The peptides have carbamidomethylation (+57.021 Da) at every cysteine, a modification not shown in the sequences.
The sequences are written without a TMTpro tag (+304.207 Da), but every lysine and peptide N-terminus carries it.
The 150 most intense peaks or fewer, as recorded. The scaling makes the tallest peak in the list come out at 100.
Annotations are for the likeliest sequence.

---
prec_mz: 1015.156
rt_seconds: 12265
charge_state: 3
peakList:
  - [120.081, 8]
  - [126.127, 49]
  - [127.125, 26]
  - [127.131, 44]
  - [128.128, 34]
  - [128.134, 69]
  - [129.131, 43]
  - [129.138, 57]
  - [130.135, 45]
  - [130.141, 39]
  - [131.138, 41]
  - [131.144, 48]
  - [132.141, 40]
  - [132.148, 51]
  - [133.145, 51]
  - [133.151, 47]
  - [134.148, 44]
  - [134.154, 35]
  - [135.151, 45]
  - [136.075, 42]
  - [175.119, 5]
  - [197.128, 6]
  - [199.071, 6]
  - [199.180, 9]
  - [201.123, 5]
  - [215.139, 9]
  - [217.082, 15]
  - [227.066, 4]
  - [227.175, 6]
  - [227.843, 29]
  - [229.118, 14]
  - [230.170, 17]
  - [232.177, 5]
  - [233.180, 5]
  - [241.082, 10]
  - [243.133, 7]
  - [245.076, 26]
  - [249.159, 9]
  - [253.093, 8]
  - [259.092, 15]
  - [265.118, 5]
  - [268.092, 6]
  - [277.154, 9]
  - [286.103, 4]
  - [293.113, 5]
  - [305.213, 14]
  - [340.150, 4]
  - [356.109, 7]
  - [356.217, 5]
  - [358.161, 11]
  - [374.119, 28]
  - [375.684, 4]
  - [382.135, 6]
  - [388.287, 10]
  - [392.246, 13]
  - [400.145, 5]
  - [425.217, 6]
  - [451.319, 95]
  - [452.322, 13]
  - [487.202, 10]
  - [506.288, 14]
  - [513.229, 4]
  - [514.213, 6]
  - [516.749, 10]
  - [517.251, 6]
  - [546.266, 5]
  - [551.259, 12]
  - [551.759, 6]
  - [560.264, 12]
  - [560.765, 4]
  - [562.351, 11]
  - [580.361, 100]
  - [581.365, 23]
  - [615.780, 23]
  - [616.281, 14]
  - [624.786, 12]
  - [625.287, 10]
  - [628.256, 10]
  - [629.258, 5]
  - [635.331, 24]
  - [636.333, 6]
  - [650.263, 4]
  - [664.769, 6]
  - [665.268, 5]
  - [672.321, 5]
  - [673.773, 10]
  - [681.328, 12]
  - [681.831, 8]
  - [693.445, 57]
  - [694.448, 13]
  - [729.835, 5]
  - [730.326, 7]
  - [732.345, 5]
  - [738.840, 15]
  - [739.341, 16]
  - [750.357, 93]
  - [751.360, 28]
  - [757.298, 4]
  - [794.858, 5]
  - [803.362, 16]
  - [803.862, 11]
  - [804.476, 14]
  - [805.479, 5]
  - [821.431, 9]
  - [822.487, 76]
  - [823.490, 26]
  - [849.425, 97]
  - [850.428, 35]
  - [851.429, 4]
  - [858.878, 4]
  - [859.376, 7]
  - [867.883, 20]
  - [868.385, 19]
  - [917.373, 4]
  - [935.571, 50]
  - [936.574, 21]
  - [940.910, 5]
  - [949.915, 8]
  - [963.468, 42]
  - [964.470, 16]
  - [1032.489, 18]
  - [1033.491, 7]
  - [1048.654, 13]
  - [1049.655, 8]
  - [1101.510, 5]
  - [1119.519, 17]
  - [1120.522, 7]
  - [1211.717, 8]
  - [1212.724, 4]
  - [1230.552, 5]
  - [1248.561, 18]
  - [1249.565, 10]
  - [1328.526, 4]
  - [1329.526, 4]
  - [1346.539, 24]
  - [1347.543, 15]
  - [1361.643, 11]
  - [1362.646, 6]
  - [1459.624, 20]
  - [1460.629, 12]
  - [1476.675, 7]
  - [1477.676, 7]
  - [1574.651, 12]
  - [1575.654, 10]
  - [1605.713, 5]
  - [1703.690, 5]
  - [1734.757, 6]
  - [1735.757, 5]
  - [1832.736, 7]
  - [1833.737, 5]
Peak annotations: 451.319 y1, 580.361 y2, 693.445 y3, 822.487 y4, 935.571 y5, 1048.654 y6, 1211.717 y7, 392.246 b1, 506.288 b2, 635.331 b3, 750.357 b4, 849.425 b5, 963.468 b6, 1346.539 b9, 1459.624 b10, 1574.651 b11, 1703.690 b12, 1832.736 b13, 562.351 y2-H2O, 804.476 y4-H2O, 732.345 b4-H2O, 1032.489 b7-H3PO4, 1119.519 b8-H3PO4, 1248.561 b9-H3PO4, 1328.526 b9-H2O, 1361.643 b10-H3PO4, 1476.675 b11-H3PO4, 1605.713 b12-H3PO4, 1734.757 b13-H3PO4, 821.431 a5, 199.071 int(SE-H2O), 199.180 int(LI-CO), 201.123 int(LD-CO), 215.139 int(EL-CO), 217.082 int(SE), 227.066 int(ED-H2O), 227.175 int(LI), 229.118 int(LD), 241.082 int(EE-H2O), 243.133 int(EL), 245.076 int(ED), 249.159 int(YL-CO), 259.092 int(EE), 265.118 int(EY-CO), 277.154 int(YL), 293.113 int(EY), 340.150 int(ELD-H2O), 356.109 int(DEE-H2O), 356.217 int(LIE), 358.161 int(ELD), 374.119 int(DEE), 487.202 int(ELDE), 136.075 imm Y, 305.213 tag ion, 126.127 reporter ion, 127.125 reporter ion, 127.131 reporter ion, 128.128 reporter ion, 128.134 reporter ion, 129.131 reporter ion, 129.138 reporter ion, 130.135 reporter ion, 130.141 reporter ion, 131.138 reporter ion, 131.144 reporter ion, 132.141 reporter ion, 132.148 reporter ion, 133.145 reporter ion, 133.151 reporter ion, 134.148 reporter ion, 134.154 reporter ion, 135.151 reporter ion, 452.322 y1 iso1, 581.365 y2 iso1, 636.333 b3 iso1, 694.448 y3 iso1, 751.360 b4 iso1, 805.479 y4-H2O iso1, 823.490 y4 iso1, 850.428 b5 iso1, 851.429 b5 iso2, 936.574 y5 iso1, 964.470 b6 iso1, 1033.491 b7-H3PO4 iso1, 1049.655 y6 iso1, 1120.522 b8-H3PO4 iso1, 1212.724 y7 iso1, 1249.565 b9-H3PO4 iso1, 1329.526 b9-H2O iso1, 1347.543 b9 iso1, 1362.646 b10-H3PO4 iso1, 1460.629 b10 iso1, 1477.676 b11-H3PO4 iso1, 1575.654 b11 iso1, 1735.757 b13-H3PO4 iso1, 1833.737 b13 iso1
First choice: SNEDVNS(ph)SELDEEYLIELEK (95%)
Calculated monoisotopic mass: 3042.4455 Da
Bonds covered: 17 of 19

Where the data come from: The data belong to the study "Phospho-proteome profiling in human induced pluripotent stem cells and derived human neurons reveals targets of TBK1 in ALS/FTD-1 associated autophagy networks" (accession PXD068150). Taxon: Homo sapiens. Experimental condition: method: TMTpro 18-plex, Orbitrap HCD MS2. Proteins were proteolysed with trypsin. Precursor fragmentation: HCD.